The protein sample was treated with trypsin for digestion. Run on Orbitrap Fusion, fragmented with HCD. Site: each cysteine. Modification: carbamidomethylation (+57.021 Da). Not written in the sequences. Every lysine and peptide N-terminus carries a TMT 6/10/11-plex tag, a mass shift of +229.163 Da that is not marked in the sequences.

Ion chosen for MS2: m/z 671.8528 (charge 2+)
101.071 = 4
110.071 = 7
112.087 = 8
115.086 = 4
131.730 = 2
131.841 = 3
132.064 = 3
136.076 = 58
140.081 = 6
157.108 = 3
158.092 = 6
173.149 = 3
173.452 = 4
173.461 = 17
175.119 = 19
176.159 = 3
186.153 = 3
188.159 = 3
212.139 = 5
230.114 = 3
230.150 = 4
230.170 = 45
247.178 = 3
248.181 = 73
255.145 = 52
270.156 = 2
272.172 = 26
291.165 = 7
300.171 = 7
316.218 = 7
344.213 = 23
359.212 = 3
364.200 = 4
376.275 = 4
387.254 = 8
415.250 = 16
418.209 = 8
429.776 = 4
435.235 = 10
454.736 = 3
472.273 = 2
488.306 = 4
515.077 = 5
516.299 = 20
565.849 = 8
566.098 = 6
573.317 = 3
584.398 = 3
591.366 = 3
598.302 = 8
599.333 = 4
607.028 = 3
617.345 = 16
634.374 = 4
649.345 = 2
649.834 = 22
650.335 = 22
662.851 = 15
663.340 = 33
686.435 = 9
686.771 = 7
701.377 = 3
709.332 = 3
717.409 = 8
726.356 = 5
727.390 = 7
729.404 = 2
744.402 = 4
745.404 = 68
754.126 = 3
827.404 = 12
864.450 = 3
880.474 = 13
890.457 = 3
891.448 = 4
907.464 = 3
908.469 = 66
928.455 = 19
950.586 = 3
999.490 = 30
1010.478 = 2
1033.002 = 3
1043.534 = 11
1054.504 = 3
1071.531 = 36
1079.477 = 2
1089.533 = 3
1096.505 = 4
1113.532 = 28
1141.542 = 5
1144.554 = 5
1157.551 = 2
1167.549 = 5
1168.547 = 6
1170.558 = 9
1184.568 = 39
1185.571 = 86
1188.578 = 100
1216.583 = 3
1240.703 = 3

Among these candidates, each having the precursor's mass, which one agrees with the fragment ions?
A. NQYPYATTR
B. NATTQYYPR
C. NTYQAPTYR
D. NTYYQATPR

Best fit: B

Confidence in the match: secure, 99%
Annotation: y1 = 175.119; y2 = 272.172; y3 = 435.235; y4 = 598.302; y5 = 726.356; y6 = 827.404; y7 = 928.455; y8 = 999.490; b1 = 344.213; b2 = 415.250; b3 = 516.299; b4 = 617.345; b5 = 745.404; b6 = 908.469; b7 = 1071.531; y1-H2O = 157.108; y1-NH3 = 158.092; y2-NH3 = 255.145; y3-NH3 = 418.209; y5-NH3 = 709.332; b4-H2O = 599.333; b5-H2O = 727.390; b6-H2O = 890.457; b6-NH3 = 891.448; b7-NH3 = 1054.504; a1 = 316.218; a2 = 387.254; a3 = 488.306; a5 = 717.409; a6 = 880.474; a7 = 1043.534; p-H2O++ = 662.851; p-NH3++ = 663.340; int TQ = 230.114; imm. Q = 101.071; imm. R-NH3 = 112.087; imm. Y = 136.076; whole tag = 230.170